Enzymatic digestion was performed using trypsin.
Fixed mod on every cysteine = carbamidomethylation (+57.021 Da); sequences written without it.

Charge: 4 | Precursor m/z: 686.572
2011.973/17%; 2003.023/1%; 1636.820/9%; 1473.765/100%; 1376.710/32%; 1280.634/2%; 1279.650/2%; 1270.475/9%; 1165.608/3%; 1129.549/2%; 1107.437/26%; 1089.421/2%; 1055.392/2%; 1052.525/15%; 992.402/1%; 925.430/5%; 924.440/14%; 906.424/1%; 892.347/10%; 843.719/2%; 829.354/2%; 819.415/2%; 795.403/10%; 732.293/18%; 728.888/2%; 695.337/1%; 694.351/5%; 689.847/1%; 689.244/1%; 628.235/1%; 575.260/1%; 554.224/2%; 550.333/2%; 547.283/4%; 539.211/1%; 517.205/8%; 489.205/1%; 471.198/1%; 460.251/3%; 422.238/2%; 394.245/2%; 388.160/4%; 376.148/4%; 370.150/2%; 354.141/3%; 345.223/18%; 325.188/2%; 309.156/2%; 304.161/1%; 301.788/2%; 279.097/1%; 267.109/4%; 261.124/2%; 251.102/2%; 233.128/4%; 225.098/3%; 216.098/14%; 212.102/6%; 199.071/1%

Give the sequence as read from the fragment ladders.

The precursor ion (m/z 686.572, charge 4+) has a neutral mass of 2742.259 Da.

y ladder (C-terminus first), start = water + proton (19.018):
y 345.223: +326.205 = a stretch of undetermined residues
y 460.251: +115.028 = D
y 547.283: +87.032 = S
y 694.351: +147.068 = F
y 795.403: +101.052 = T
y 924.440: +129.037 = E
y 1052.525: +128.085 = K
y 1165.608: +113.083 = L/I
y 1279.650: +114.042 = N
y 1376.710: +97.060 = P
y 1473.765: +97.055 = P
y 1636.820: +163.055 = Y
y 2011.973: +375.153 = a stretch of undetermined residues
MH+ exceeds the last y ion by 731.29, corresponding to a stretch of undetermined residues

Here is the b series, read from the N-terminus and starting from a proton (1.007):
b2 216.098: +215.091 = possibly N + T, or Q + S
b 732.293: +516.195 = a stretch of undetermined residues
b 829.354: +97.061 = P
b 992.402: +163.048 = Y
b 1107.437: +115.035 = D

These steps get as far as {215.091}{516.195}PYDYPPNLKETFSD{326.205}, leaving the gaps open. Read L as L or I.

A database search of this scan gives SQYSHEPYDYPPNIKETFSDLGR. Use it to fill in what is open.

SQ accounts for the 215.091 gap (calc. 215.091).
YSHE accounts for the 516.195 gap (calc. 516.197).
LGR accounts for the 326.205 gap (calc. 326.207).
Total: 2742.256 Da calculated, 2742.259 Da from the precursor.

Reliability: almost certain
Fragment matches:
1473.77 y13
1376.71 y12
1107.44 b9
732.29 b6
345.22 y3
2011.97 y17
1052.53 y9
924.44 y8
216.10 b2
795.40 y7
1636.82 y14
517.21 internal-YSHE
212.10 internal-PN
694.35 y6
267.11 internal-HE
233.13 internal-PY-28
376.15 internal-PYD
388.16 internal-YSH
547.28 y5
354.14 internal-SHE
460.25 y4
225.10 internal-SH
1165.61 y10
325.19 internal-PNI
370.15 internal-YSH-18
251.10 internal-YS
309.16 internal-PPN
1279.65 y11
550.33 internal-PPNIK
554.22 b9^2
829.35 b7
422.24 internal-PPNI
1089.42 b9-18
261.12 internal-PY
199.07 b2-17
539.21 internal-PYDY
279.10 internal-YD
906.42 y8-18
992.40 b8